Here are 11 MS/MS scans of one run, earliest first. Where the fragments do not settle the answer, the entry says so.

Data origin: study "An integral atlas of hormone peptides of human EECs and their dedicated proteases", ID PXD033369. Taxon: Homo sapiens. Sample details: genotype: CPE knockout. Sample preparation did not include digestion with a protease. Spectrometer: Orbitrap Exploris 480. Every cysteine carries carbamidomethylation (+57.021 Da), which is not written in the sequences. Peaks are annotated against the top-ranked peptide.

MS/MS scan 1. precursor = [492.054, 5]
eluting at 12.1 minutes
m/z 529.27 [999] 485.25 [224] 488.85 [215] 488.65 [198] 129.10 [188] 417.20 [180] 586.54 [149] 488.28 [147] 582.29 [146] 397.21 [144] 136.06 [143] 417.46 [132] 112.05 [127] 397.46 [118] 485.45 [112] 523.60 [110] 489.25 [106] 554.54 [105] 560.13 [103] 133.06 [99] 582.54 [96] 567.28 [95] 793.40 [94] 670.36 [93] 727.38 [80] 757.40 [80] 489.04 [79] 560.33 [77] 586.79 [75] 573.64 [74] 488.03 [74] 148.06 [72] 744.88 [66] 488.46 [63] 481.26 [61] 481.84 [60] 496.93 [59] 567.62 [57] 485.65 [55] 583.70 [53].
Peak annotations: 133.06 y(1) +N | 744.88 y(13)++ | 496.93 y(13)+++ | 793.40 y(14)++ +P | 529.27 y(14)+++ | 567.28 y(15)+++ +N | 670.36 b(6) | 757.40 b(7) +S | 488.46 precursor-H2O^5 | 488.65 precursor-NH3^5 | 488.85 precursor-NH3^5 M+1
Rank 1: LQRSANSNPAMAPRERKAGCKN
How sure: 0.60

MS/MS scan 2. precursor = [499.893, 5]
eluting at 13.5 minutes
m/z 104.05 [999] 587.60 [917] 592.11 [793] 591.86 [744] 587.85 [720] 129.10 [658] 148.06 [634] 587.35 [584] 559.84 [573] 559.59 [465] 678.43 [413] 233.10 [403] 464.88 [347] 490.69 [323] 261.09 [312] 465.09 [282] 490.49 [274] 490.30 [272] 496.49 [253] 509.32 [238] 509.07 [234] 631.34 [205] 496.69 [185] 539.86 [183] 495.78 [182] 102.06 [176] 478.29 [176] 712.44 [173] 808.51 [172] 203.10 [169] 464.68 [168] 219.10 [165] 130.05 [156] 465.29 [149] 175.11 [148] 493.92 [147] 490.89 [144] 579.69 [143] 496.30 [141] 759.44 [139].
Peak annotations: 148.06 y(1) +E | 219.10 y(2) +A | 631.34 y(6) | 759.44 y(7) +K | 478.29 y(9)++ +PV | 712.44 y(14)++ | 579.69 y(17)+++ +GKK | 678.43 y(20)+++ +PAK | 261.09 b(2) +ME | 130.05 y(1)-H2O | 233.10 a(2) | 496.30 precursor-H2O^5 | 496.49 precursor-NH3^5 | 102.06 imm. E | 104.05 imm. M | 496.69 precursor-NH3^5 M+1
Rank 1: METTPAKGKKAAKVVPVKAKNVAE
How sure: 0.90
Monoisotopic mass: 2494.4305 Da; Bond coverage: 9 of 23; Source protein: Nucleolin (NCL, P19338); Location: 211-234

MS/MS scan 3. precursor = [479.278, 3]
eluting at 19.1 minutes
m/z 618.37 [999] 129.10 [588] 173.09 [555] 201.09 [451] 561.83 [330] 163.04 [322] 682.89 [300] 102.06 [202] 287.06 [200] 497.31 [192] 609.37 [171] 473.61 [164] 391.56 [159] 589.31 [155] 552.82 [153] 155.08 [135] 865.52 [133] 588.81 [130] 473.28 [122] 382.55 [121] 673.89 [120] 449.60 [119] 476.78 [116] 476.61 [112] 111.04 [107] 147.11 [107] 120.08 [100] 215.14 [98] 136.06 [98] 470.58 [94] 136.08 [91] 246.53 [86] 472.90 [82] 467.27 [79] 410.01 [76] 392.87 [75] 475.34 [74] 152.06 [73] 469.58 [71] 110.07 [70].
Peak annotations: 147.11 y(1) +K | 865.52 y(7) | 497.31 y(8)++ +K | 561.83 y(9)++ +E | 618.37 y(10)++ +I | 682.89 y(11)++ +E | 201.09 b(2) +AE | 129.10 y(1)-H2O | 552.82 y(9)-H2O++ | 609.37 y(10)-H2O++ | 673.89 y(11)-H2O++ | 173.09 a(2) | 102.06 imm. E | 120.08 imm. F
Rank 1: AEIEKFDKSKLK
How sure: 0.99
Monoisotopic mass: 1434.8082 Da; Bond coverage: 6 of 11

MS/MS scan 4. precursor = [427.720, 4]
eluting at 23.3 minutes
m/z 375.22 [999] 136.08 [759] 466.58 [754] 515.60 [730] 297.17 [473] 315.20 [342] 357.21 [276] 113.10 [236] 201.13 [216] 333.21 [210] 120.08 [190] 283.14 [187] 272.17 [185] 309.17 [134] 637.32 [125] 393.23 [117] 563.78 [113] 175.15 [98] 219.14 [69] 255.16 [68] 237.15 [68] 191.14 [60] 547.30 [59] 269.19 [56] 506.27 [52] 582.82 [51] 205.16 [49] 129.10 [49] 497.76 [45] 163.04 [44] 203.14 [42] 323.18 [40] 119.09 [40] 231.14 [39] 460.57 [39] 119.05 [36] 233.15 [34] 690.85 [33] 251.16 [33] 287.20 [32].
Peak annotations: 272.17 y(2) +PR | 506.27 y(9)++ | 466.58 y(13)+++ | 515.60 y(14)+++ +F | 497.76 y(9)-NH3++ | 547.30 y(10)-NH3++ | 582.82 y(11)-NH3++ | 690.85 y(13)-NH3++ | 283.14 a(2) | 120.08 imm. F | 136.08 imm. Y
Rank 1: YFDTAVSRPGRGEPR
How sure: 0.90
Monoisotopic mass: 1706.8489 Da; Bond coverage: 4 of 14; Source protein: HLA class I histocompatibility antigen, C alpha chain (HLA-C, P10321); Location: 31-45

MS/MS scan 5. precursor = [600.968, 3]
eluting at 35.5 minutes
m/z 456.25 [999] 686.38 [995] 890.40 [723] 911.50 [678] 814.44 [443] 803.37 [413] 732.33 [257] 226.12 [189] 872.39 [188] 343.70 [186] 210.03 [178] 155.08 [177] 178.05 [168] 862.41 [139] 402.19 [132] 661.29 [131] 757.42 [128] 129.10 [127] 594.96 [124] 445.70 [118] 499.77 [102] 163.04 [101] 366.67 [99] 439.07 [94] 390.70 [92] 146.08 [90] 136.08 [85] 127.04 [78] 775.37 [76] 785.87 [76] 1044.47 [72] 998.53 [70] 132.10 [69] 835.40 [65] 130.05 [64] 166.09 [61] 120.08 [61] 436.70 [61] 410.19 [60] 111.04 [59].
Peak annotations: 132.10 y(1) +L | 686.38 y(6) | 343.70 y(6)++ | 757.42 y(7) +A | 814.44 y(8) +G | 911.50 y(9) +P | 456.25 y(9)++ | 998.53 y(10) +S | 499.77 y(10)++ | 661.29 b(5) | 732.33 b(6) +A | 366.67 b(6)++ | 803.37 b(7) +A | 402.19 b(7)++ | 890.40 b(8) +S | 445.70 b(8)++ | 1044.47 b(10) +PG | 785.87 b(15)++ | 835.40 b(16)++ +V | 872.39 b(8)-H2O | 436.70 b(8)-H2O++ | 775.37 a(7) | 862.41 a(8) | 594.96 precursor-H2O+++ | 155.08 int(PG) | 226.12 int(PGA) | 136.08 imm. Y
Rank 1: YRDPEAASPGAPSRDVL
How sure: 0.99
Monoisotopic mass: 1799.8802 Da; Bond coverage: 9 of 16; Source protein: Synaptotagmin-7 (SYT7, O43581); Location: 2-18

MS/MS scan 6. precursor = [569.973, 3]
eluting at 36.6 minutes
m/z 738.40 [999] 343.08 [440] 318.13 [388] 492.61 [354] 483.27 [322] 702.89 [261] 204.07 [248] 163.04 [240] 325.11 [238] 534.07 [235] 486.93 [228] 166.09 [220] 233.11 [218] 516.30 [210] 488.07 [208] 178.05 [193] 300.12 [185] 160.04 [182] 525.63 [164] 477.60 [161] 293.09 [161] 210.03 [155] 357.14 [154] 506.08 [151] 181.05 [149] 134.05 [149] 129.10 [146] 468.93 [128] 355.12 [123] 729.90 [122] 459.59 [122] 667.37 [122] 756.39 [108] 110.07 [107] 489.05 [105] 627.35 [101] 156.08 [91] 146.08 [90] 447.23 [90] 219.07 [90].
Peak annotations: 134.05 y(1) +D | 233.11 y(2) +V | 627.35 b(5) | 756.39 b(6) +E | 447.23 b(7)++ +H | 667.37 b(11)++ | 702.89 b(12)++ +A | 738.40 b(13)++ +A | 729.90 b(13)-NH3++ | 110.07 imm. H
Rank 1: DRLLEEHAKLQAAVD
How sure: 0.99
Monoisotopic mass: 1706.8951 Da; Bond coverage: 7 of 14; Source protein: B-cell receptor-associated protein 31 (BCAP31, P51572); Location: 224-238

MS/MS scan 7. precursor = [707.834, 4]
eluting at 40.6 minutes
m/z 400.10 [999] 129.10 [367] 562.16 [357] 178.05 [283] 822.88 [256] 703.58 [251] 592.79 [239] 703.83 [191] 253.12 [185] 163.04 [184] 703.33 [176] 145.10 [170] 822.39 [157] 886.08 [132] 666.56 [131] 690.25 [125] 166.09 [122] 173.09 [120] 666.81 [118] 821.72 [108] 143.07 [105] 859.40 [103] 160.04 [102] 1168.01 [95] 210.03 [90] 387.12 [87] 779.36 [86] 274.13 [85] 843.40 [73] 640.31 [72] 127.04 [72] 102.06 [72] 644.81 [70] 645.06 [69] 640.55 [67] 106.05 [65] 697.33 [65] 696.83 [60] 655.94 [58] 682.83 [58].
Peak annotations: 166.09 y(1) +F | 253.12 y(2) +S | 592.79 y(10)++ | 886.08 y(22)+++ | 173.09 b(2) +TA | 822.88 b(14)++ | 1168.01 b(20)++ | 859.40 b(22)+++ +KL | 145.10 a(2) | 703.33 precursor-H2O++++ | 703.58 precursor-NH3++++ | 102.06 imm. E | 703.83 precursor-NH3++++ M+1
Rank 1: TAEKRLEGQEEEEDNRDSSMKLSF
How sure: 0.90
Monoisotopic mass: 2827.2930 Da; Bond coverage: 5 of 23; Source protein: Chromogranin-A (CHGA, P10645); Location: 353-376

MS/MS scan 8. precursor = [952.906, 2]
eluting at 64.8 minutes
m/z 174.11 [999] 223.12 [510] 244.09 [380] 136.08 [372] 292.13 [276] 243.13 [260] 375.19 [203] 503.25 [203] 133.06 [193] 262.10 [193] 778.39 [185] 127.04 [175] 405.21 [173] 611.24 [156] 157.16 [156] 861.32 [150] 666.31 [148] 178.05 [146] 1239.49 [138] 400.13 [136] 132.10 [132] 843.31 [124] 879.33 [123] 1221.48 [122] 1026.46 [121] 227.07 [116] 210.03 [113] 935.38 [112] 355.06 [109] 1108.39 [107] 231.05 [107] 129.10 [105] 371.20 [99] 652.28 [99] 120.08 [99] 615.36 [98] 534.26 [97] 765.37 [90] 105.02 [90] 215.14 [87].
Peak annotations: 133.06 y(1) +N | 262.10 y(2) +E | 375.19 y(3) +L | 503.25 y(4) +Q | 666.31 y(5) +Y | 1026.46 y(8) +CSL | 879.33 b(7) | 1239.49 b(10) +CSL | 244.09 y(2)-H2O | 400.13 b(3)-H2O | 861.32 b(7)-H2O | 1108.39 b(9)-H2O | 1221.48 b(10)-H2O | 371.20 int(QLE) | 405.21 int(LYQ) | 534.26 int(YQLE) | 136.08 imm. Y
Rank 1: EQCCTSICSLYQLEN
How sure: 0.90
Monoisotopic mass: 1903.7750 Da; Bond coverage: 6 of 14; Source protein: Insulin (INS, P01308); Location: 93-107

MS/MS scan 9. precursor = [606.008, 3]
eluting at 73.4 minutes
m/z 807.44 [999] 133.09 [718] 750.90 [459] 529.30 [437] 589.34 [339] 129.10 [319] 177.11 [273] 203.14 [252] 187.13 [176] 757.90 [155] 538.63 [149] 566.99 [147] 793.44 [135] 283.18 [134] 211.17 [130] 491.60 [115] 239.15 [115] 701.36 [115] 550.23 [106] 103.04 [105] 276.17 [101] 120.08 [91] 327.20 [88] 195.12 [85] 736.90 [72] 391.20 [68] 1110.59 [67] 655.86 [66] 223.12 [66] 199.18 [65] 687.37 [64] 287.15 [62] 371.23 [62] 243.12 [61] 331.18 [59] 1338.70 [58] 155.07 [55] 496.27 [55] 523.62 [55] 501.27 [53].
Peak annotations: 203.14 y(2) +IA | 276.17 b(2) +FK | 391.20 b(3) +D | 701.36 b(12)++ | 750.90 b(13)++ +V | 807.44 b(14)++ +L | 120.08 imm. F
Rank 1: FKDLGEEHFKGLVLIA
How sure: 0.90
Monoisotopic mass: 1814.9931 Da; Bond coverage: 5 of 15; Source protein: Albumin (ALB, P02769); Location: 35-50

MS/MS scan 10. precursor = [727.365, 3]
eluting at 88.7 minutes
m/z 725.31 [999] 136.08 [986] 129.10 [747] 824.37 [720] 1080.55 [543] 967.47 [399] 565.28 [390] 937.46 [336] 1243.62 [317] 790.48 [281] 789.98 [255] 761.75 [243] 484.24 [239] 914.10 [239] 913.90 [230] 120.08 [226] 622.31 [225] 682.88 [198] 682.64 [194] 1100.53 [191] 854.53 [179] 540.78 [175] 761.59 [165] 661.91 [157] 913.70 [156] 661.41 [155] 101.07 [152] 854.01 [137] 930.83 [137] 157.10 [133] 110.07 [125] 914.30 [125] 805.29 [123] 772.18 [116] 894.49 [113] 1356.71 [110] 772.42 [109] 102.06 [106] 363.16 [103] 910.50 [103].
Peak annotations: 565.28 y(5) | 725.31 y(6) +C | 363.16 y(6)++ | 824.37 y(7) +V | 937.46 y(8) +L | 1100.53 y(9) +Y | 967.47 b(9) | 484.24 b(9)++ | 1080.55 b(10) +L | 540.78 b(10)++ | 1243.62 b(11) +Y | 622.31 b(11)++ | 1356.71 b(12) +L | 102.06 imm. E | 110.07 imm. H | 120.08 imm. F | 136.08 imm. Y
Rank 1: LCGSHLVEALYLVCGERGF
How sure: 0.90
Monoisotopic mass: 2179.0554 Da; Bond coverage: 6 of 18

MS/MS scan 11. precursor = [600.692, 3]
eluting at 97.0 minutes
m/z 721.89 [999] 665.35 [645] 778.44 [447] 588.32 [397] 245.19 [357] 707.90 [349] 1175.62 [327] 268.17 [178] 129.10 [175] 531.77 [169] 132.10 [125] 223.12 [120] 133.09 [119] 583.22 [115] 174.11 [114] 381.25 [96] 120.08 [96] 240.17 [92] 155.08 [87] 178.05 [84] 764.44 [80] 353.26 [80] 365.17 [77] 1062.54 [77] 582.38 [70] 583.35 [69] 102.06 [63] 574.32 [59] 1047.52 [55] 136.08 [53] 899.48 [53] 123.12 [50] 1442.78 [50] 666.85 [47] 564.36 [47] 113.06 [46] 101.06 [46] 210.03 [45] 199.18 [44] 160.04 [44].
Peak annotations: 132.10 y(1) +L | 245.19 y(2) +I | 899.48 b(8) | 1062.54 b(9) +Y | 531.77 b(9)++ | 1175.62 b(10) +L | 588.32 b(10)++ | 665.35 b(12)++ +PG | 1442.78 b(13) +L | 721.89 b(13)++ | 778.44 b(14)++ +I | 155.08 int(PG) | 268.17 int(LPG) | 381.25 int(LPGL) | 102.06 imm. E | 136.08 imm. Y
Rank 1: KPPNEPHVYLPGLIIL
How sure: 0.90
Monoisotopic mass: 1799.0345 Da; Bond coverage: 7 of 15; Source protein: Tumor necrosis factor receptor superfamily member 11A (TNFRSF11A, Q9Y6Q6); Location: 202-217